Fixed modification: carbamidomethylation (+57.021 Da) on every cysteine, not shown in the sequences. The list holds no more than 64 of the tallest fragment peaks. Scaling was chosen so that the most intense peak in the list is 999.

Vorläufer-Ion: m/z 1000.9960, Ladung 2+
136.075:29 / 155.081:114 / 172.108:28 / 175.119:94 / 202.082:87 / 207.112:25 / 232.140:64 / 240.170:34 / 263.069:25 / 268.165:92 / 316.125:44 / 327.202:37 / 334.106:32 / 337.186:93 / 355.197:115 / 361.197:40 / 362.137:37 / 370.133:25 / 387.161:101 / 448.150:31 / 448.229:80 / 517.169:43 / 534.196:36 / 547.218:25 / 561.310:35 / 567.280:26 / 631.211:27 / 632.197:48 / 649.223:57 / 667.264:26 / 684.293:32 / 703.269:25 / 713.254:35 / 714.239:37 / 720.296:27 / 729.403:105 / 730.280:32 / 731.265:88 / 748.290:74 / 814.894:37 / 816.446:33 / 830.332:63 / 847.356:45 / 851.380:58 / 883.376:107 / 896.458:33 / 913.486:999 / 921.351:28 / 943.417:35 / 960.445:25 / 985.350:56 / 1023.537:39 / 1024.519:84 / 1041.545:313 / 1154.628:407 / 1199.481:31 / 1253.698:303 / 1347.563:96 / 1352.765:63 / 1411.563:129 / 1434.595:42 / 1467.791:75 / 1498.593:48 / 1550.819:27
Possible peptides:
  NSNAM(+15.99)DVVLQPSPALSWR 0.99
Modifications: oxidation on M5
Elemental formula: C86H137N25O28S
Precursor error: -0.6 ppm
Intensity explained: 72%
Bond coverage: 14 of 17
From protein: Lysosomal alpha-glucosidase (GAA, P10253)
Protein positions: 314-331
Assigned peaks:
136.075:29 unknown / 155.081:114 unknown / 172.108:28 unknown / 175.119:94 y1 / 202.082:87 b2 / 207.112:25 unknown / 232.140:64 unknown / 240.170:34 unknown / 263.069:25 int(M(+15.99)D) / 268.165:92 unknown / 316.125:44 b3 / 327.202:37 unknown / 334.106:32 int(AM(+15.99)D) / 337.186:93 unknown / 355.197:115 unknown / 361.197:40 y2 / 362.137:37 int(M(+15.99)DV) / 370.133:25 b4-NH3 / 387.161:101 b4 / 448.150:31 int(NAM(+15.99)D) / 448.229:80 y3 / 517.169:43 b5-NH3 / 534.196:36 b5 / 547.218:25 unknown / 561.310:35 y4 / 567.280:26 unknown / 631.211:27 b6-H2O / 632.197:48 b6-NH3 / 649.223:57 b6 / 667.264:26 unknown / 684.293:32 b7-CH4SO / 703.269:25 unknown / 713.254:35 unknown / 714.239:37 unknown / 720.296:27 a7 / 729.403:105 y6 / 730.280:32 b7-H2O / 731.265:88 b7-NH3 / 748.290:74 b7 / 814.894:37 unknown / 816.446:33 unknown / 830.332:63 b8-NH3 / 847.356:45 b8 / 851.380:58 unknown / 883.376:107 unknown / 896.458:33 y8-NH3 / 913.486:999 y8 / 921.351:28 unknown / 943.417:35 b9-NH3 / 960.445:25 b9 / 985.350:56 unknown / 1023.537:39 y9-H2O / 1024.519:84 y9-NH3 / 1041.545:313 y9 / 1154.628:407 y10 / 1199.481:31 unknown / 1253.698:303 y11 / 1347.563:96 unknown / 1352.765:63 y12 / 1411.563:129 unknown / 1434.595:42 unknown / 1467.791:75 y13 / 1498.593:48 unknown / 1550.819:27 y14-CH4SO

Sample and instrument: Taxonomy: Homo sapiens. Recorded for this sample: material: urine; clinical group: healthy; extract: protein fraction (ultrafiltration retentate, digested); fraction: fraction 3-5; method: LC-MS/MS, Q Exactive. Precursor fragmentation: HCD.